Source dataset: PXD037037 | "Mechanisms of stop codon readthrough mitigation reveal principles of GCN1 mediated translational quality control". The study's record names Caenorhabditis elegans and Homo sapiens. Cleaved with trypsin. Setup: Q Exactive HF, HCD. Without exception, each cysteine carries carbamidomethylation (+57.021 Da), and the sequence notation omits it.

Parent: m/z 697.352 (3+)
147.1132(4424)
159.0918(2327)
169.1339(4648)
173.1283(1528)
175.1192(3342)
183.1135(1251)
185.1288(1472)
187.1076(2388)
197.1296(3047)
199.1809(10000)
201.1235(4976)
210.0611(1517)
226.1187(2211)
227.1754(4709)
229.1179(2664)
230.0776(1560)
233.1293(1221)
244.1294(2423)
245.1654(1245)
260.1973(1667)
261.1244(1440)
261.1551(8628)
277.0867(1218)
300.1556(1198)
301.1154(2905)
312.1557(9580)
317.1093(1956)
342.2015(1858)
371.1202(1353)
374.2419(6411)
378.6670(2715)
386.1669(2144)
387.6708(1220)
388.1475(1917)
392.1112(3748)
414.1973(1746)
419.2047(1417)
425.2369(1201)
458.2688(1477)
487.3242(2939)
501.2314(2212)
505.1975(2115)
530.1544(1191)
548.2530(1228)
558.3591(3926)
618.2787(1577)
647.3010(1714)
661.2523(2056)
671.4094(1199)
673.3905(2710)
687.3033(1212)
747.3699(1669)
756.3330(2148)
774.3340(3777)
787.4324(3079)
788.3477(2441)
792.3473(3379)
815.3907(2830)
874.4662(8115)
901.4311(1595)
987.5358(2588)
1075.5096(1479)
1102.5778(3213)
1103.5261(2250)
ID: ILDEM[Oxidation]SSPVDLSNDALLNK (99%)
Explained intensity: 71%
Cleavages seen: 14 of 18
Taxon: Caenorhabditis elegans
Assignments: a_2 at 199.1809 | internal-PVD at 312.1557 | y_2 at 261.1551 | y_8 at 874.4662 | y_3 at 374.2419 | internal-LS at 201.1235 | b_2 at 227.1754 | internal-PV-28 at 169.1339 | y_1 at 147.1132 | y_5 at 558.3591 | b_7-18 at 774.3340 | internal-DEM[Oxidation] at 392.1112 | b_7 at 792.3473 | y_10 at 1102.5778 | y_7 at 787.4324 | internal-PV at 197.1296 | y_4 at 487.3242 | internal-NDA at 301.1154 | y_6 at 673.3905 | internal-LD at 229.1179 | y_9 at 987.5358 | y_2-17 at 244.1294 | internal-LDEM[Oxidation] at 505.1975 | internal-SND at 317.1093 | internal-SNDA at 388.1475 | b_3 at 342.2015 | internal-NDAL at 414.1973 | b_5 at 618.2787 | internal-ND at 230.0776 | internal-LS-28 at 173.1283 | internal-AL at 185.1288 | internal-LS-18 at 183.1135 | internal-EM[Oxidation] at 277.0867 | b_6-18 at 687.3033 | internal-PVDL at 425.2369 | internal-DAL at 300.1556